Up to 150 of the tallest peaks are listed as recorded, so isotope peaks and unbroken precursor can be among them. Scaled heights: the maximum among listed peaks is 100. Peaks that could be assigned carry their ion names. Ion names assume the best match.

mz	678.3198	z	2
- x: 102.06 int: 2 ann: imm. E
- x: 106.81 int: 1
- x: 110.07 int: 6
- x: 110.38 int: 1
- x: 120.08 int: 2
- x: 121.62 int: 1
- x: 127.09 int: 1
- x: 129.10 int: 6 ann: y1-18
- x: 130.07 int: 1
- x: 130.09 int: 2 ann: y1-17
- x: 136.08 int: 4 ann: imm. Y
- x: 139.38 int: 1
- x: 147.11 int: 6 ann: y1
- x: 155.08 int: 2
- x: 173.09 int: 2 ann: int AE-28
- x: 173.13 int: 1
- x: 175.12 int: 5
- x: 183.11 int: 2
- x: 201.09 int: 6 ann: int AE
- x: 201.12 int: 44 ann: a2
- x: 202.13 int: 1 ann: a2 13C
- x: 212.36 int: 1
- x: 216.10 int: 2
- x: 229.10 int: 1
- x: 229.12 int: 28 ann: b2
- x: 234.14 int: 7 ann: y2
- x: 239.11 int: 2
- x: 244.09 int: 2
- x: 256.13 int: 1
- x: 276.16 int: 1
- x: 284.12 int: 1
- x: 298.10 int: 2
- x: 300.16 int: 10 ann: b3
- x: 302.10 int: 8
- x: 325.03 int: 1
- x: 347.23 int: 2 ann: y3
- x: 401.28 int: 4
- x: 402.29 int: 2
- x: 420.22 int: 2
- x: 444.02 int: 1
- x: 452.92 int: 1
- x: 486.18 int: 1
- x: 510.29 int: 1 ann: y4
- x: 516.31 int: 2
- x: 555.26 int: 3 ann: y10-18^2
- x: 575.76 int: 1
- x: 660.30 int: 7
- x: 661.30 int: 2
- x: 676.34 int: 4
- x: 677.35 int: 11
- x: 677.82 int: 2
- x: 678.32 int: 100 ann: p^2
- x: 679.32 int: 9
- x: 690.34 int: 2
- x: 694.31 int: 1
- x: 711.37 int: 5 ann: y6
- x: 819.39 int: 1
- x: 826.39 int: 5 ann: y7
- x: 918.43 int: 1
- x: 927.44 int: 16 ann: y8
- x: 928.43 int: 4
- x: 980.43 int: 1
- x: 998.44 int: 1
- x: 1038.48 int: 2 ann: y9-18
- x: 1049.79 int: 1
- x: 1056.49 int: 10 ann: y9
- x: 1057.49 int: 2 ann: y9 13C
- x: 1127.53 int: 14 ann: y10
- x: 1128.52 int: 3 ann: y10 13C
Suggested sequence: DLAETDNSYLSK
ID confidence: 99%
Other candidates: -
PTMs: none
Elemental formula: C57H90N14O24
Explained intensity: 72%
Backbone bonds with an ion: 9 of 11
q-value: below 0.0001
Observed mass: 1354.625 Da
Stretches of unproven order: D1-L2, N7-S8

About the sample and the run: organism=Arabidopsis thaliana. Digest: trypsin. Spectra were recorded on Q Exactive HF using HCD fragmentation.